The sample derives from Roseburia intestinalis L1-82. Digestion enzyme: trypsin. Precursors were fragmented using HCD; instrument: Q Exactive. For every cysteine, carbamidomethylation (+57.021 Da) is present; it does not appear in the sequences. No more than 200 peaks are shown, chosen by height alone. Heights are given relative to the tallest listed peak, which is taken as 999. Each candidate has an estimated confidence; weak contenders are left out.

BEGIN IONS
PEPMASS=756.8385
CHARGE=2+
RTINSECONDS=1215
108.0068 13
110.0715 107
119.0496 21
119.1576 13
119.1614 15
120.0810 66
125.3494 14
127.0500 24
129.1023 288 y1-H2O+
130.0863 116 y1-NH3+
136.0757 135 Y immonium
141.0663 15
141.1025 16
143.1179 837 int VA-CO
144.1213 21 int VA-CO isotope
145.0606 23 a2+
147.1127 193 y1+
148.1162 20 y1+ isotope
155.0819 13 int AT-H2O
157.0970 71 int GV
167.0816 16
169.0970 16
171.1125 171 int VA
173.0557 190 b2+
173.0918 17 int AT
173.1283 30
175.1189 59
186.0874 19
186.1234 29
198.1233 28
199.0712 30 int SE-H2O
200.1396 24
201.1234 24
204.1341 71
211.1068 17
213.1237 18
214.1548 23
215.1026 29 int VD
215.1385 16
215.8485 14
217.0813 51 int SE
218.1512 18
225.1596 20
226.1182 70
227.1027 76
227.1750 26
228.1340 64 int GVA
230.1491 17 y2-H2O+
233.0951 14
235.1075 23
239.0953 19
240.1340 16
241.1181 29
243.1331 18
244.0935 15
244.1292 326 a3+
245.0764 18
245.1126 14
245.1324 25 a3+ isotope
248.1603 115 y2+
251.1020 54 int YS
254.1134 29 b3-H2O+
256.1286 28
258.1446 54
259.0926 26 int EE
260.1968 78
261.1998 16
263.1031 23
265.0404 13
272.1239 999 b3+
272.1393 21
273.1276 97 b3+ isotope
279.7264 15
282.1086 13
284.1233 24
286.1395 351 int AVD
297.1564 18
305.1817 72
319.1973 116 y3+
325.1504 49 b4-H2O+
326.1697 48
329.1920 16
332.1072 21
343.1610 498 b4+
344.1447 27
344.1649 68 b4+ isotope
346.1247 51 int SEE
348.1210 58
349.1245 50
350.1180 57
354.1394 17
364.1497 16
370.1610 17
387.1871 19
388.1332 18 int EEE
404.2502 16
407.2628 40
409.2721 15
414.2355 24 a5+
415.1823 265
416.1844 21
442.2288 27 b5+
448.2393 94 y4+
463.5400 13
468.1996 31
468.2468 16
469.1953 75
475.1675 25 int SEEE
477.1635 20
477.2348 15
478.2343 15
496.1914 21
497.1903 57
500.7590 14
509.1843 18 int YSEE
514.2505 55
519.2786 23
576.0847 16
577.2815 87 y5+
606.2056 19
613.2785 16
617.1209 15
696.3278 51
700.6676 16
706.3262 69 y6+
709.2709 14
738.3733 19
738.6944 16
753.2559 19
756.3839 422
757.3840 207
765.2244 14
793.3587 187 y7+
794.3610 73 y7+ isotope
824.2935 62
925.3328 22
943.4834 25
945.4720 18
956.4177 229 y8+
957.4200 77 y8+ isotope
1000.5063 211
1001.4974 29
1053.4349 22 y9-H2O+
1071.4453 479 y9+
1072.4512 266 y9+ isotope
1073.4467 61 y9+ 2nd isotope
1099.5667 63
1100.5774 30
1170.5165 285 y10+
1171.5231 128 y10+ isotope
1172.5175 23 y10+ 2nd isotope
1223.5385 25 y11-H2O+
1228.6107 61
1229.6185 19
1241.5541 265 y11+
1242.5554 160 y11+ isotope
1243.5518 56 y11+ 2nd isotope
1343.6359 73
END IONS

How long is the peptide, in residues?
14 residues long.

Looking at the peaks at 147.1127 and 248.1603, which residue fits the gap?
It works out to 101.0476, which fits threonine (T) (residue mass 101.0477).

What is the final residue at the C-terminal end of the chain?
Lysine, written K.

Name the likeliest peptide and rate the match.
DGVAVDYSEEEATK
Confidence in the match: 99%

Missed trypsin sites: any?
Count: 0.

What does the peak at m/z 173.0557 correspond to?
Ion b2+ is the peak at m/z 173.0557: the first 2 residues (DG), charge 1+.

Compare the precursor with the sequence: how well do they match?
Against the calculated m/z of 756.8387, the error is -0.2 ppm.

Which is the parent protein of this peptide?
Arginine biosynthesis bifunctional protein ArgJ (argJ, C7GEI1), residues 372 to 385.